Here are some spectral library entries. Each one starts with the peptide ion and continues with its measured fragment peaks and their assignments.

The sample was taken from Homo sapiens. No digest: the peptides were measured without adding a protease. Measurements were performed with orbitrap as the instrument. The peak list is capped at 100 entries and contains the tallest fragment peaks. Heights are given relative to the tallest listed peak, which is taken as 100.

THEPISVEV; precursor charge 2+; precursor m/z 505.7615
```text
> 70.06;2 (imm(P))
> 72.08;84 (imm(V))
> 84.04;7 (imm(E-H2O))
> 84.08;6
> 86.10;30 (imm(L/I))
> 88.04;1
> 102.06;27 (imm(E))
> 102.11;1
> 110.07;1 (imm(H))
> 118.09;22 (y1)
> 120.08;5
> 127.09;3
> 129.10;57
> 136.08;11
> 142.09;3
> 159.11;4
> 165.05;8
> 166.05;1
> 169.10;5
> 173.13;2
> 182.08;14
> 183.11;13
> 183.15;2
> 185.17;24
> 187.11;100
> 193.10;2
> 198.12;6
> 201.12;3
> 211.11;1
> 213.16;18
> 215.10;70
> 216.13;24
> 218.58;3
> 218.61;2
> 229.12;42 (y2-H2O)
> 239.11;11 (b2)
> 247.13;3 (y2)
> 256.13;1
> 267.10;2
> 267.14;1
> 269.15;4
> 280.17;1 (internal PIS-H2O)
> 285.16;2
> 298.18;1 (internal PIS)
> 303.17;9
> 304.38;2
> 310.18;15
> 312.23;2
> 314.17;32
> 368.16;32 (b3)
> 369.21;3
> 397.21;7
> 399.26;1
> 402.23;2
> 409.21;1
> 427.26;7
> 465.21;1 (b4)
> 466.23;3
> 467.22;1
> 484.24;23
> 536.26;2
> 554.26;1
> 578.29;6 (b5)
> 583.31;29
> 647.32;21 (b6-H2O)
> 665.32;9 (b6)
> 696.39;15
> 736.40;1 (a7)
> 746.38;10 (b7-H2O)
> 753.35;1
> 764.39;9 (b7)
> 795.45;10
> 796.47;4
> 823.69;1
> 893.43;2 (b8)
```
Chance of being right: 99%

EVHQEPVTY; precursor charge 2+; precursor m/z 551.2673
```text
> 78.73;2
> 82.77;2
> 84.05;10 (imm(E-H2O))
> 84.08;19
> 84.96;2
> 86.10;43
> 87.06;3
> 101.07;9 (imm(Q))
> 102.06;12 (a1)
> 107.34;2
> 108.00;2
> 110.07;42 (imm(H))
> 116.07;2
> 120.08;27
> 129.07;3
> 129.10;66
> 132.20;2
> 136.08;73 (imm(Y))
> 146.36;3
> 165.05;45
> 166.09;3
> 169.10;3
> 169.13;5 (internal PV-CO)
> 170.05;4
> 173.13;4
> 182.08;100 (y1)
> 183.11;11
> 185.09;3
> 187.11;6
> 189.09;4
> 192.10;4
> 195.09;2
> 197.13;3 (internal PV)
> 199.07;4
> 201.12;30 (a2)
> 203.10;6
> 213.09;4
> 216.14;3
> 219.11;3
> 220.32;5
> 229.12;3 (b2)
> 237.12;16
> 239.11;12
> 239.15;7
> 240.14;10
> 247.11;3
> 265.12;10 (y2-H2O)
> 277.12;3
> 283.13;74 (y2)
> 298.18;4 (internal PVT)
> 310.18;9
> 338.18;4 (a3)
> 346.67;3
> 348.17;10 (b3-H2O)
> 359.15;3
> 366.18;18 (b3)
> 395.17;10 (internal HQE)
> 429.27;4
> 452.23;5
> 476.23;8 (b4-H2O)
> 494.24;25 (b4)
> 495.25;5
> 531.24;16
> 533.29;4
> 542.28;4
> 591.29;7
> 595.28;4 (a5)
> 605.27;22 (b5-H2O)
> 614.26;4
> 623.28;61 (b5)
> 664.38;5
> 720.34;7 (b6)
> 774.42;4
> 791.40;4
> 792.43;6
> 819.40;22 (b7)
> 831.28;4
> 902.45;5 (b8-H2O)
```
Chance of being right: 99%

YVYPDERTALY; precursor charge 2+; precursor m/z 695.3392
```text
> 101.07;2
> 102.06;5 (imm(E))
> 110.07;3
> 119.05;2
> 120.08;6
> 136.08;100 (imm(Y))
> 145.87;3
> 165.06;2
> 182.08;11 (y1)
> 183.11;2
> 187.28;1
> 200.14;4
> 201.12;2
> 213.09;2 (internal PD)
> 219.73;8
> 235.14;69 (a2)
> 239.11;2
> 263.14;40 (b2)
> 293.12;2
> 295.16;3 (y2)
> 320.17;2
> 338.18;3
> 374.11;2
> 397.17;2
> 482.74;3 (y8++)
> 548.32;2
> 623.35;3 (y5)
> 670.30;2
> 752.39;40 (y6)
> 783.39;7
> 801.40;2
> 867.41;12 (y7)
> 946.45;3 (y8-H2O)
> 947.47;4 (y8-NH3)
> 964.47;79 (y8)
> 1040.83;2
> 1068.55;2
> 1127.55;32 (y9)
```
Chance of being right: 99%